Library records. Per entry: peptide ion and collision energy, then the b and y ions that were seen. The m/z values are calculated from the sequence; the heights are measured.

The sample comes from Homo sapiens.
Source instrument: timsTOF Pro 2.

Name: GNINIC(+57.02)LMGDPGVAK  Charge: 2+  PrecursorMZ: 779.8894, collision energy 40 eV
218.1499/34 <y2>
374.2398/62 <y4>
399.1987/63 <b4>
471.2926/100 <y5>
512.2827/98 <b5>
586.3195/33 <y6>
643.3409/70 <y7>
672.3134/31 <b6>
774.3815/50 <y8>
785.3975/9 <b7>
887.4655/44 <y9>
916.4379/29 <b8>
973.4594/4 <b9>
1047.4962/74 <y10>
1088.4863/25 <b10>
1160.5802/23 <y11>
1274.6232/16 <y12>
1341.6290/14 <b13>

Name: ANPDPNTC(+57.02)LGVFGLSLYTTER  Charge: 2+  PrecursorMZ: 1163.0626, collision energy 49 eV
398.1670/30 <b4>
405.2092/85 <y3>
506.2569/30 <y4>
609.2627/44 <b6>
669.3203/53 <y5>
710.3104/27 <b7>
782.4043/14 <y6>
869.4363/35 <y7>
870.3411/17 <b8>
982.5204/29 <y8>
983.4251/37 <b9>
1039.5419/43 <y9>
1040.4465/29 <b10>
1139.5150/100 <b11>
1186.6102/21 <y10>
1286.5834/17 <b12>
1342.7002/15 <y12>
1455.7842/10 <y13>
1615.8148/16 <y14>

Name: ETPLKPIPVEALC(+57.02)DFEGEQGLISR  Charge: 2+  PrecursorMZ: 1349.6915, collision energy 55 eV
262.1510/100 <y2>
328.1503/92 <b3>
569.3293/80 <b5>
666.3821/66 <b6>
779.4662/77 <b7>
859.4632/69 <y8>
1135.5742/60 <y10>
1523.7158/10 <y13>

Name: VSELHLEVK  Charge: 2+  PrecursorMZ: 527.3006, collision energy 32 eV
246.1812/35 <y2>
316.1503/77 <b3>
375.2238/34 <y3>
429.2344/11 <b4>
488.3079/34 <y4>
566.2933/28 <b5>
625.3668/92 <y5>
679.3774/25 <b6>
738.4509/57 <y6>
808.4199/100 <b7>
867.4935/45 <y7>
907.4883/35 <b8>
954.5255/69 <y8>

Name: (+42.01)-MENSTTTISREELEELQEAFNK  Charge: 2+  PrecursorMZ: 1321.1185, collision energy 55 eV
261.1557/49 <y2>
408.2242/26 <y3>
479.2613/69 <y4>
504.1759/46 <b4>
706.2712/8 <b6>
736.3624/39 <y6>
849.4465/100 <y7>
1107.5317/41 <y9>
1534.7053/70 <b13>
1663.7479/19 <b14>

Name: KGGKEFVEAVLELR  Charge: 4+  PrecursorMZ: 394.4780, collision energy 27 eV
288.2030/87 <y2>
417.2456/100 <y3>
500.2827/47 <b5>
530.3297/49 <y4>
647.3511/50 <b6>
746.4196/43 <b7>
946.4993/49 <b9>
1045.5676/69 <b10>

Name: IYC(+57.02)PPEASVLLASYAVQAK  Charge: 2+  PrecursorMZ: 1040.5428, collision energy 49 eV
346.2085/62 <y3>
437.1853/36 <b3>
445.2769/37 <y4>
516.3140/32 <y5>
679.3774/57 <y6>
760.3334/100 <b6>
766.4094/52 <y7>
831.3705/75 <b7>
837.4465/34 <y8>
918.4026/8 <b8>
950.5306/79 <y9>
1017.4710/18 <b9>
1063.6146/40 <y10>
1162.6830/39 <y11>
1249.7151/41 <y12>
1314.6763/42 <b12>
1546.8475/51 <y15>
1643.9003/37 <y16>

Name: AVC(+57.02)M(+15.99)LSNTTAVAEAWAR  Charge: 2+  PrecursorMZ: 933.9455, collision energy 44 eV
246.1561/54 <y2>
331.1435/33 <b3>
432.2354/31 <y3>
478.1789/26 <b4>
503.2725/34 <y4>
591.2629/91 <b5>
632.3151/65 <y5>
678.2949/33 <b6>
703.3522/100 <y6>
792.3379/9 <b7>
802.4206/62 <y7>
873.4577/44 <y8>
893.3856/42 <b8>
974.5054/73 <y9>
994.4332/18 <b9>
1065.4703/26 <b10>
1075.5531/51 <y10>
1164.5388/27 <b11>
1189.5961/42 <y11>
1235.5759/8 <b12>
1276.6281/38 <y12>
1364.6184/14 <b13>
1389.7122/16 <y13>
1435.6556/11 <b14>
1536.7476/13 <y14>
1621.7349/6 <b15>
1696.7782/3 <y15>

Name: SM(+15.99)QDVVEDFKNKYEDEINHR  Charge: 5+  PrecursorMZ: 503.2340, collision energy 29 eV
363.1333/61 <b3>
392.1908/100 <y6++>
426.2208/69 <y3>
478.1602/52 <b4>
539.3049/37 <y4>
577.2286/46 <b5>
602.2913/58 <y9++>
912.4170/21 <y7>
1075.4803/54 <y8>
1075.5111/44 <y17++>